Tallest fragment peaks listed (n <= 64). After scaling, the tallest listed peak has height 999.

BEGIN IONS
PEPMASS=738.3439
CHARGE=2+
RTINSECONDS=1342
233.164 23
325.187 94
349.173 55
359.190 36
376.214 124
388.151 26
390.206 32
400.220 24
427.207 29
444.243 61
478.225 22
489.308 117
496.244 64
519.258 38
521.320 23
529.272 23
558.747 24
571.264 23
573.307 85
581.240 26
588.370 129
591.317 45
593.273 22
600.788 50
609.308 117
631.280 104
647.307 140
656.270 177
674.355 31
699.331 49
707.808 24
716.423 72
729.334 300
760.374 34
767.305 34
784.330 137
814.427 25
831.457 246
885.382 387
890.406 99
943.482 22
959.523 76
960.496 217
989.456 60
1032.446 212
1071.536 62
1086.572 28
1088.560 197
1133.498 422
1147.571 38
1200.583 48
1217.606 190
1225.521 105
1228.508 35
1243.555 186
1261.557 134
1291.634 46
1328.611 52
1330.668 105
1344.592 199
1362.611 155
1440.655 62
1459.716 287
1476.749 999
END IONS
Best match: LTQTFTQC(+57.02)FSDK
Match confidence: 0.99
Modified residues: carbamidomethylation on C8; Monoisotopic mass: 1474.6762 Da; Error: -2.0 ppm; Cleavages seen: 9 of 11; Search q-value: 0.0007; Measured neutral mass: 1474.673 Da; Residues the ladder does not order: S10-K12
Ion assignments: y3 at 349.173 | y4 at 496.244 | y5 at 656.270 | y6 at 784.330 | y7 at 885.382 | y8 at 1032.446 | y9 at 1133.498 | y10 at 1261.557 | y10++ at 631.280 | y11 at 1362.611 | b4 at 444.243 | b5 at 591.317 | y4-H2O at 478.225 | y6-NH3 at 767.305 | y9-NH3++ at 558.747 | y10-H2O at 1243.555 | y11-H2O at 1344.592 | b3-H2O at 325.187 | b5-H2O at 573.307 | b6-H2O at 674.355 | precursor-H2O++ at 729.334
Looks chimeric with: FLEQQNQVLETK [z=2] - b3 at 390.206 | y7 at 831.457 | y8 at 959.523 | b11 at 1330.668

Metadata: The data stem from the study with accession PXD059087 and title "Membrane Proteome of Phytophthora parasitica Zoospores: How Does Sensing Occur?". Sampled organism(s): Phytophthora nicotianae. Peptides were produced with trypsin as the protease. Measurements were performed with timsTOF Pro as the instrument.